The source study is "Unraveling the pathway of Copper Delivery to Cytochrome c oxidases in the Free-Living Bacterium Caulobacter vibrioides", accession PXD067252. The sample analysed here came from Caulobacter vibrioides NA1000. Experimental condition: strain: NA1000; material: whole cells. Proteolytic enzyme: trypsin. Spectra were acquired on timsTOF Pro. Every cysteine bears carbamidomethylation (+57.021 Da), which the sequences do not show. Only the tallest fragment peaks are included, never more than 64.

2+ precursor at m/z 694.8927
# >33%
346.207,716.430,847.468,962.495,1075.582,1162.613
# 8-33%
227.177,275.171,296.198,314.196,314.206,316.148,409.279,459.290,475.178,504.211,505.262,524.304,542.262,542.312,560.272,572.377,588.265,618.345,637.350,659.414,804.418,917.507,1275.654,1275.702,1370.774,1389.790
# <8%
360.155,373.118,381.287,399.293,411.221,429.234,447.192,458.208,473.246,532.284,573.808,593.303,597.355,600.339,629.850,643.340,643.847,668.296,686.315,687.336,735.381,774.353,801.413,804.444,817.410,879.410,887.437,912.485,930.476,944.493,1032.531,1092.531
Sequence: LLSLDMGSLIAGAK
How sure: 0.99
Alternatives: n/a
Theoretical neutral mass: 1387.7745 Da | Error: -2.6 ppm | Explained intensity: 65% | Bond coverage: 11 of 13 | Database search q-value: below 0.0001 | From protein: Chaperone protein ClpB (clpB, Q9A9T4) | Position in protein: 237-250 | Organism: Caulobacter vibrioides | Measured neutral mass: 1387.771 Da | Order not fixed by the main ion series: G12-K14
What each peak is: 275.171 (y3+); 346.207 (y4+); 459.290 (y5+); 572.377 (y6+); 659.414 (y7+); 716.430 (y8+); 847.468 (y9+); 962.495 (y10+); 1075.582 (y11+); 1162.613 (y12+); 1275.702 (y13+); 227.177 (b2+); 314.206 (b3+); 542.312 (b5+); 817.410 (b8+); 944.493 (y10-H2O+); 473.246 (y10-NH3++); 296.198 (b3-H2O+); 409.279 (b4-H2O+); 524.304 (b5-H2O+); 912.485 (b9-H2O+); 316.148 (internal-SLD); 429.234 (internal-LSLD); 447.192 (internal-SLDM)